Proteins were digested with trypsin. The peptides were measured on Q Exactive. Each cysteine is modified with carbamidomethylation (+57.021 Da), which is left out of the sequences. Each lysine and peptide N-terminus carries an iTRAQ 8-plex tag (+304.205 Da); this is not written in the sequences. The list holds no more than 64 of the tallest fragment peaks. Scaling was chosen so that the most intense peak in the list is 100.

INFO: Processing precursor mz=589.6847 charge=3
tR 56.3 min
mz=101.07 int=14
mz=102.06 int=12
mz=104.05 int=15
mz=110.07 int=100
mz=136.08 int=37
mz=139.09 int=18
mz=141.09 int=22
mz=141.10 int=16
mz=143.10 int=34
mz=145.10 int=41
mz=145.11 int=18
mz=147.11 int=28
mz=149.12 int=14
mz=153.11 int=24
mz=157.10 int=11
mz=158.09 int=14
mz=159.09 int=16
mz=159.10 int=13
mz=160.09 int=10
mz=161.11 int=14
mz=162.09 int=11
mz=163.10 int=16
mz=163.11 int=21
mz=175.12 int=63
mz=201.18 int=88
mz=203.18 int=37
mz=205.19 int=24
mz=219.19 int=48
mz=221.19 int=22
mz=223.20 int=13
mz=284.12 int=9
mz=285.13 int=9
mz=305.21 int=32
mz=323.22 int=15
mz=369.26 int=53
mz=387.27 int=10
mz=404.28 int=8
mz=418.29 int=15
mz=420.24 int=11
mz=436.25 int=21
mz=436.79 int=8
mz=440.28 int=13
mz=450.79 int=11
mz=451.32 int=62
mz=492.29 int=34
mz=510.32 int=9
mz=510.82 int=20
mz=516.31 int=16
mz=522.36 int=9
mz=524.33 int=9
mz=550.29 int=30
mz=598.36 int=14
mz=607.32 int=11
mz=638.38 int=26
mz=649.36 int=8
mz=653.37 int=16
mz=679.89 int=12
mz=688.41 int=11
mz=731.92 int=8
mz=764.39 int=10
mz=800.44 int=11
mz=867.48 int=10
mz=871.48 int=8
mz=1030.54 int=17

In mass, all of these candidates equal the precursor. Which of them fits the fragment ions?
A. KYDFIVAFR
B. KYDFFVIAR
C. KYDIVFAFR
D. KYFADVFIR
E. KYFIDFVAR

Final answer: E, KYFIDFVAR. Number of matched b and y ions: 7 for A, 5 for B, 5 for C, 7 for D and 9 for E.

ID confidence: 0.99
Annotated peaks: immonium Y at 136.08; y(1)-NH3 at 158.09; y(1) at 175.12; b(1)++ at 369.26; b(2)++ at 450.79; y(4) at 492.29; b(3)++ at 524.33; y(5) at 607.32; b(5)++ at 638.38; y(7) at 867.48; y(8) at 1030.54